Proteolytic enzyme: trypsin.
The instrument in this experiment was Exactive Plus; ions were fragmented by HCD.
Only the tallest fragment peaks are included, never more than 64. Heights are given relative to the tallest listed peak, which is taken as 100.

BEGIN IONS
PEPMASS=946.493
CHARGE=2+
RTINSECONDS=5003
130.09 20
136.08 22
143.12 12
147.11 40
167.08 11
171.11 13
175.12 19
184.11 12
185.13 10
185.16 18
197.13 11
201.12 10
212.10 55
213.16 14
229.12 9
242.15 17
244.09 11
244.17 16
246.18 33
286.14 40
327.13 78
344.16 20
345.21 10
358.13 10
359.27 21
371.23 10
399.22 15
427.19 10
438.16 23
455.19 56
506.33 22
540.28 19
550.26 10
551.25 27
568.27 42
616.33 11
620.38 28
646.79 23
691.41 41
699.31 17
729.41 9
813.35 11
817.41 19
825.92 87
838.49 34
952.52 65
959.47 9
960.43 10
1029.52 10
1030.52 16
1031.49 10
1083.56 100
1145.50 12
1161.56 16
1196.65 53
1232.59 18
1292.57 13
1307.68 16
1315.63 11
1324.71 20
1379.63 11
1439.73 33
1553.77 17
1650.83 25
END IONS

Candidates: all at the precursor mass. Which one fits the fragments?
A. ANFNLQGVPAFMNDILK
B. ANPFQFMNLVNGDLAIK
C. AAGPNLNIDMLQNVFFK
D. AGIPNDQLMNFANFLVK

Candidate D.

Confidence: 99%
Peak identities:
mz,ion
147.11,y1
246.18,y2
359.27,y3
506.33,y4
620.38,y5
691.41,y6
838.49,y7
952.52,y8
1083.56,y9
1196.65,y10
1324.71,y11
1439.73,y12
1553.77,y13
1650.83,y14
825.92,y14^2+
242.15,b3
568.27,b6
130.09,y1-NH3
1307.68,y11-NH3
817.41,y14-NH3^2+
550.26,b6-H2O
551.25,b6-NH3
540.28,a6
143.12,internal GI-CO
171.11,internal GI
184.11,internal PN-CO
185.16,internal LV-CO
212.10,internal PN
213.16,internal LV
244.09,internal DQ
327.13,internal PND
358.13,internal NDQ
455.19,internal PNDQ
699.31,internal PNDQLM